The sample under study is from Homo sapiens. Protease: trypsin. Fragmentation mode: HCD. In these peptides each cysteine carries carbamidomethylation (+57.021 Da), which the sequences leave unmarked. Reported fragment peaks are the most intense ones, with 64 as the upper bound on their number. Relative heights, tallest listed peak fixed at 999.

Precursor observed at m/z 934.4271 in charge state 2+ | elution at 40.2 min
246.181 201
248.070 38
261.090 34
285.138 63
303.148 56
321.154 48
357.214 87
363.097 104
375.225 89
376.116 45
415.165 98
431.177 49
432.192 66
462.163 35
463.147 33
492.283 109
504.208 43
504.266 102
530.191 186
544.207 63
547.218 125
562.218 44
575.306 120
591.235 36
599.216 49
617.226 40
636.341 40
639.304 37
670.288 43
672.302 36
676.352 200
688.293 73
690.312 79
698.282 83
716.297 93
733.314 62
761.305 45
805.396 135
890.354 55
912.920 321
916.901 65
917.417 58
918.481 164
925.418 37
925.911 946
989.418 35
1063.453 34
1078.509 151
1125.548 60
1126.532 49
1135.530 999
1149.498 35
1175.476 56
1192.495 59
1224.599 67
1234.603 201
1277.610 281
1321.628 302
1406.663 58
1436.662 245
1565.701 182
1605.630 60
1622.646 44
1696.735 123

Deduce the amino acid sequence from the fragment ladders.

The precursor is at m/z 934.4271, its charge is 2+, and its neutral mass is 1866.840 Da.

We read the y series from the C-terminus, starting from water plus a proton (19.018):
y2 246.181: +227.163 = maybe K + V; order not shown
y3 375.225: +129.044 = E
y4 504.266: +129.041 = E
y5 575.306: +71.040 = A
y6 676.352: +101.046 = T
y7 805.396: +129.044 = E
y8 918.481: +113.085 = L/I
y9 1078.509: +160.028 = C(+57.02)
y10 1135.530: +57.021 = G
y11 1234.603: +99.073 = V
y12 1321.628: +87.025 = S
y13 1436.662: +115.034 = D
y14 1565.701: +129.039 = E
y15 1696.735: +131.034 = M
Interval from the last y ion to the full peptide (MH+): 171.11 = K with the terminal +43.01

b ladder from the N-terminus, baseline proton = 1.007:
b ion 303.148: +302.141 = residues not identified by this step
b ion 432.192: +129.044 = E
b ion 547.218: +115.026 = D
b ion 733.314: +186.096 = maybe W, or S + V; order not shown
b ion 1063.453: +330.139 = residues not identified by this step
b ion 1192.495: +129.042 = E
b ion 1622.646: +430.151 = residues not identified by this step
Taking water and the last b ion from MH+ leaves 227.19 = residues not identified by this step

The steps fix [+43.0058]-KMEDSVGCLETAEE(227.163 Da), where a mass stands for residues that they leave open. Each L may be isoleucine.

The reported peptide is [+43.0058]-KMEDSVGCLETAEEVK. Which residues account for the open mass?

- VK: calculated 227.163, observed 227.163
The whole peptide comes to 1866.834 Da, against 1866.840 measured.

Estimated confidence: confident
Marked peaks: y(2) at 246.18; y(3) at 375.23; y(4) at 504.27; y(5) at 575.31; y(6) at 676.35; y(7) at 805.40; y(8) at 918.48; y(9) at 1078.51; y(10) at 1135.53; y(11) at 1234.60; y(12) at 1321.63; y(13) at 1436.66; y(14) at 1565.70; y(15) at 1696.74; b(2) at 303.15; b(3) at 432.19; b(4) at 547.22; b(6) at 733.31; b(9) at 1063.45; b(10) at 1192.50; b(14) at 1622.65; y(3)-H2O at 357.21; b(2)-H2O at 285.14; b(3)-NH3 at 415.17; b(4)-NH3 at 530.19; b(5)-NH3 at 617.23; b(6)-NH3 at 716.30; b(10)-NH3 at 1175.48; b(14)-NH3 at 1605.63; prec-H2O 2+ at 925.42; prec-NH3 2+ at 925.91; int. ME at 261.09; int. MED at 376.12; int. EDSV at 431.18; int. MEDS at 463.15